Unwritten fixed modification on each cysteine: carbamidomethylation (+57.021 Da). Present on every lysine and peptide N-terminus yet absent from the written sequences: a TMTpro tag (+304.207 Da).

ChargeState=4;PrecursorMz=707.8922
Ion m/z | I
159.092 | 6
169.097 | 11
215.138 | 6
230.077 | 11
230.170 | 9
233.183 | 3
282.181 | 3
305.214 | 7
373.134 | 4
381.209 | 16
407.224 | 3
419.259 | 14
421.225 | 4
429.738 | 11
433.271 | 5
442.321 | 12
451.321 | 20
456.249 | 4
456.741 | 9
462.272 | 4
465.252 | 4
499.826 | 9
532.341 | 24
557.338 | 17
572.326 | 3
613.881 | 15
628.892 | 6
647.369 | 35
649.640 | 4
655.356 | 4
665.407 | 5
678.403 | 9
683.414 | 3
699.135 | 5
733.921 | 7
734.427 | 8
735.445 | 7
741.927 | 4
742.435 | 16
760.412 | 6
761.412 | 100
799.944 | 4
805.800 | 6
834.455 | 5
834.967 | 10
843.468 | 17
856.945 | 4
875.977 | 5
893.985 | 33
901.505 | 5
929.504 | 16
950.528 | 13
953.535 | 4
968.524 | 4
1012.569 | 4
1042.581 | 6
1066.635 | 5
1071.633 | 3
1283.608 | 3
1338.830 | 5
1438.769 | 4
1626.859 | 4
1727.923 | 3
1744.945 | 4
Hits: {"GGIDNPAITSDQELDDKK": "99%"}
Formula: C103[13C]21H205N25[15N]6O42
Cleavages seen: 15 of 17
Protein: Rho GTPase-activating protein 5 (ARHGAP5, Q13017)
Location: 1209-1226
Species: Homo sapiens
Measured neutral mass: 2827.540 Da
Stretches of unproven order: G1-G2, P6-A7
Ions assigned:
int(PA): 169.10
int(IT): 215.14
int(DN): 230.08
int(PAI): 282.18
cleaved tag: 305.21
int(DQE): 373.13
b2: 419.26
y2++: 442.32
y1: 451.32
y3++: 499.83
b3: 532.34
y4++: 557.34
y5++: 613.88
b4: 647.37
y6++: 678.40
y7-NH3++: 733.92
y7-NH3++ isotope: 734.43
y7++: 742.44
b5: 761.41
y8++: 799.94
y9-H2O++: 834.46
y9++: 843.47
y10++: 893.99
a7: 901.51
b7: 929.50
y11++: 950.53
b8: 1042.58

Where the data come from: Species of origin: Homo sapiens. Conditions of this sample: run type: fraction series; material: spinal cord tissue; extract: high-pH reversed-phase peptide fraction; fraction: 62. The protease here was trypsin. Instrument and fragmentation method: Orbitrap Astral, HCD.